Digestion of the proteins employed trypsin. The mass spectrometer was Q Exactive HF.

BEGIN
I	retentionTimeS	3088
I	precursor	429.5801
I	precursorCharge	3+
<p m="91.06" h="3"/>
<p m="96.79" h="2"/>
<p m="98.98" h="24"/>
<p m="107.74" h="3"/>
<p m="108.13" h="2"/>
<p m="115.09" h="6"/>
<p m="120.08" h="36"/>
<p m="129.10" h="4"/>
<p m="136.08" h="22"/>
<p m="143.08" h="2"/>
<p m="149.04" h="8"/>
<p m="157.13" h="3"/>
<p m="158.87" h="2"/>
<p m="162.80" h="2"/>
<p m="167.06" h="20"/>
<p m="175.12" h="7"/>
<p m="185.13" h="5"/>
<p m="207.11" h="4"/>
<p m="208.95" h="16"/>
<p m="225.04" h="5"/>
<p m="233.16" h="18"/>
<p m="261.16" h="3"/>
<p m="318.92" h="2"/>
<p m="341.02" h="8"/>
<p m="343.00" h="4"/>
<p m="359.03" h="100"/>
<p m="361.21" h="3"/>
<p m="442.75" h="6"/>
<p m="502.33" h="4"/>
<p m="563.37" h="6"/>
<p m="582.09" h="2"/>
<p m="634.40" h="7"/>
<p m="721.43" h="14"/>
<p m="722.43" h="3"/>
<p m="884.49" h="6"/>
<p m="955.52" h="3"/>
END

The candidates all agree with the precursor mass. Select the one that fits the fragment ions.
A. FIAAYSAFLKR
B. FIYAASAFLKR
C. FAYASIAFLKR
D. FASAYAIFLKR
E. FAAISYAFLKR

Answer: A

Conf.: very strong
Ion assignments: 175.12 y1+ +R, 563.37 y4+ +FLK, 634.40 y5+ +A, 721.43 y6+ +S, 361.21 y6++, 884.49 y7+ +Y, 442.75 y7++, 955.52 y8+ +A, 261.16 b2+ +FI, 233.16 a2+, 120.08 imm. F, 136.08 imm. Y